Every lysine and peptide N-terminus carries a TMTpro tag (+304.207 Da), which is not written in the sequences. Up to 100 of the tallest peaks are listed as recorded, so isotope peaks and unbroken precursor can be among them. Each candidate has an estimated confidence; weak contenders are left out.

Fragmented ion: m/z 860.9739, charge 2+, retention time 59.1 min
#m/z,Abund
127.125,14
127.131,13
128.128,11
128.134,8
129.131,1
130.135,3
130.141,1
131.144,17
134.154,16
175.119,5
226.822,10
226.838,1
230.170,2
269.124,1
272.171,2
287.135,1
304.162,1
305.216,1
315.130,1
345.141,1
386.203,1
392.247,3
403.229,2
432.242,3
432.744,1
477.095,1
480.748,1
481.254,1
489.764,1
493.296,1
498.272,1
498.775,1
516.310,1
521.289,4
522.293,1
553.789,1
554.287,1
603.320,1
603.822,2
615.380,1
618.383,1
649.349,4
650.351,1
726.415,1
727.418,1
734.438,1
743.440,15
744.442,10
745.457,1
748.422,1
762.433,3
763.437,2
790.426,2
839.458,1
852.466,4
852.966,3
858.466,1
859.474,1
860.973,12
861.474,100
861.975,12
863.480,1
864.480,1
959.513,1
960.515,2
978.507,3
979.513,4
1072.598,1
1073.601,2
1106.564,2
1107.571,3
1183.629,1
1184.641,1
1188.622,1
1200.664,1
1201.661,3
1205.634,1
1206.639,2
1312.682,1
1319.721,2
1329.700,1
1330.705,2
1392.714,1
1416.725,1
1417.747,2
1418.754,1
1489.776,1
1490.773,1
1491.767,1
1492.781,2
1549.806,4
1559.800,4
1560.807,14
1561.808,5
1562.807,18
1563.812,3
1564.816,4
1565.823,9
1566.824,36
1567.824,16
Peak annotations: 127.125 = tag reporter, 127.131 = tag reporter, 128.128 = tag reporter, 128.134 = tag reporter, 129.131 = tag reporter, 130.135 = tag reporter, 130.141 = tag reporter, 131.144 = tag reporter, 134.154 = tag reporter, 175.119 = y1, 287.135 = y2-NH3, 304.162 = y2, 305.216 = tag ion, 345.141 = int TDQ, 386.203 = y3-NH3, 392.247 = b1, 403.229 = y3, 493.296 = a2, 516.310 = y4, 521.289 = b2, 522.293 = b2 isotope, 615.380 = y5, 649.349 = b3, 650.351 = b3 isotope, 726.415 = y6-NH3, 734.438 = a4, 743.440 = y6, 744.442 = y6 isotope, 762.433 = b4, 763.437 = b4 isotope, 852.466 = precursor-NH3^2+, 852.966 = precursor-NH3^2+ isotope, 858.466 = y7, 859.474 = y7 isotope, 860.973 = precursor^2+, 863.480 = b5, 864.480 = b5 isotope, 959.513 = y8, 978.507 = b6, 979.513 = b6 isotope, 1072.598 = y9, 1106.564 = b7, 1183.629 = y10-NH3, 1184.641 = y10-NH3 isotope, 1200.664 = y10, 1205.634 = b8, 1206.639 = b8 isotope, 1312.682 = y11-NH3, 1329.700 = y11
Leading candidate: SEQLTDQVLVER (99%)
Modified residues: only the fixed ones
Mass error: +0.3 ppm
Bonds covered: 11 of 11
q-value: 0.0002
Observed mass: 1719.933 Da
Residues the ladder does not order: none

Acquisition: The peptides result from digestion with trypsin. The instrument in this experiment was Orbitrap Fusion Lumos.